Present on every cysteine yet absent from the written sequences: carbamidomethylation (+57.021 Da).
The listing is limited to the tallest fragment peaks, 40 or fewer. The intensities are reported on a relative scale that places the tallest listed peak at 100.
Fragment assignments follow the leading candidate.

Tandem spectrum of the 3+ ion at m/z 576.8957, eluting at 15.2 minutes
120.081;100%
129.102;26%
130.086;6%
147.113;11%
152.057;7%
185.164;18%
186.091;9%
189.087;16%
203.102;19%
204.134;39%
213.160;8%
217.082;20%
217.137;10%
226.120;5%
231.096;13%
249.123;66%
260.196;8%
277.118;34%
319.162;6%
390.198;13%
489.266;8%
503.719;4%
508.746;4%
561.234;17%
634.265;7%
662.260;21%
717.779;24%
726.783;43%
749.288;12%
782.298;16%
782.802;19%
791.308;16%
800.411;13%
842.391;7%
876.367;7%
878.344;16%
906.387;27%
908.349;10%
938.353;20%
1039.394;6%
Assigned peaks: [(147.113, "y1"), (204.134, "y2"), (319.162, "y3"), (390.198, "y4"), (634.265, "y6"), (749.288, "y7"), (878.344, "y8"), (503.719, "y9^2+"), (561.234, "y10^2+"), (662.260, "y12^2+"), (726.783, "y13^2+"), (791.308, "y14^2+"), (277.118, "b2"), (129.102, "y1-H2O"), (130.086, "y1-NH3"), (717.779, "y13-H2O^2+"), (782.298, "y14-H2O^2+"), (249.123, "a2"), (189.087, "internal ES-CO"), (217.082, "internal ES"), (120.081, "imm. F"), (782.802, "y14-H2O^2+ M+1")]
First choice: FEESDDKEDEDADGK
Match confidence: near certain
Modifications: none; Formula: C69H101N17O35; Precursor error: +0.4 ppm; Share of listed intensity explained: 73%; Bond coverage: 12 of 14; Protein: 17S U2 SnRNP complex component HTATSF1 (HTATSF1, O43719); Position in protein: 673-687; Organism: Homo sapiens; Observed mass: 1727.665 Da

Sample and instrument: The sample analysed here came from Homo sapiens. Sample details: material: peripheral blood mononuclear cell nuclear extract; treatment: none (nuclear proteome); extract: nuclear extract, FASP digest; method: label-free, SAX fractionation; fraction: SAX pH 3. Peptides were fragmented with HCD.